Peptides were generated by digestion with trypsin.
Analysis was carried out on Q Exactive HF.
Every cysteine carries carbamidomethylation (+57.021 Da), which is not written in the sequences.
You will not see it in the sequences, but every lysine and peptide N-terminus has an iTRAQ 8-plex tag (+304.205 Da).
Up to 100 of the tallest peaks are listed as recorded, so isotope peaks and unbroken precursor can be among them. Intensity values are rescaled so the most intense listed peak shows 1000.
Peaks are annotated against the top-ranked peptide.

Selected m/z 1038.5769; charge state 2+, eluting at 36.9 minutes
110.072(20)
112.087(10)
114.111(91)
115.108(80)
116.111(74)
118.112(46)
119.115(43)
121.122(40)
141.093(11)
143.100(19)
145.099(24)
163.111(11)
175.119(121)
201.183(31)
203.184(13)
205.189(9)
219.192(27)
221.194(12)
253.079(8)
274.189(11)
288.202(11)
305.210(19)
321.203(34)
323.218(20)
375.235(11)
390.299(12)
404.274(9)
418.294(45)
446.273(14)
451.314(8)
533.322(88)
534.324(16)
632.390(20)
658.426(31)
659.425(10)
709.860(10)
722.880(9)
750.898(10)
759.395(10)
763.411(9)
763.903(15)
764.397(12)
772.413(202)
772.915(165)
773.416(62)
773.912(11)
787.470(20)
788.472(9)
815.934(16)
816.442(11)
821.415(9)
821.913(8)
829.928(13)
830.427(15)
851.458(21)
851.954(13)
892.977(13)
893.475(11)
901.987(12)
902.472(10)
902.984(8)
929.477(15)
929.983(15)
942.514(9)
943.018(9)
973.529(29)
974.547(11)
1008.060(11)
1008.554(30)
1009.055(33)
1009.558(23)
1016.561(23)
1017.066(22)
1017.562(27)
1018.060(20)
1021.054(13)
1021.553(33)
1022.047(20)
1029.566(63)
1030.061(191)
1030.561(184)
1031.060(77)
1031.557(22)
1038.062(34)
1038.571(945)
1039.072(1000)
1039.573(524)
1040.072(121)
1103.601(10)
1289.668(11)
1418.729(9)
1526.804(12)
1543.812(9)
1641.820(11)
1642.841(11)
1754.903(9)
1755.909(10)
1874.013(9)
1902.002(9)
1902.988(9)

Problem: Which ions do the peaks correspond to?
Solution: 112.087 Imm-R-NH3; 114.111 reporter; 115.108 reporter; 116.111 reporter; 118.112 reporter; 119.115 reporter; 121.122 reporter; 175.119 y1; 274.189 y2; 305.210 intact tag; 375.235 y3; 390.299 a1; 418.294 b1; 446.273 y4; 533.322 b2; 534.324 b2 isotope; 632.390 b3; 658.426 y6; 659.425 y6 isotope; 709.860 b10++; 722.880 y13++; 759.395 b11++; 763.411 y14-H2O++; 763.903 y14-NH3++; 764.397 y14-NH3++ isotope; 772.413 y14++; 772.915 y14++ isotope; 773.416 y14++ 2nd isotope; 773.912 y14++ 3rd isotope; 787.470 y7; 788.472 y7 isotope; 815.934 b12++; 816.442 b12++ isotope; 821.415 y15-NH3++; 821.913 y15-NH3++ isotope; 829.928 y15++; 830.427 y15++ isotope; 851.458 b13++; 851.954 b13++ isotope; 892.977 b14-H2O++; 893.475 b14-H2O++ isotope; 901.987 b14++; 942.514 b15-H2O++; 943.018 b15-H2O++ isotope; 973.529 y9; 1029.566 p-H2O++; 1030.061 p-NH3++; 1030.561 p-NH3++ isotope; 1031.060 p-NH3++ 2nd isotope; 1031.557 p-NH3++ 3rd isotope; 1038.571 p++; 1039.072 p++ isotope; 1039.573 p++ 2nd isotope; 1040.072 p++ 3rd isotope; 1103.601 b7; 1289.668 b9; 1418.729 b10; 1526.804 y14-NH3; 1543.812 y14; 1641.820 y15-NH3; 1902.002 b15

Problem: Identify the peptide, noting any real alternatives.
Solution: IDVSNNRGEEVLATVR 99%

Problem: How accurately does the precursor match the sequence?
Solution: With a calculated m/z of 1038.5712, the error comes to +5.5 ppm.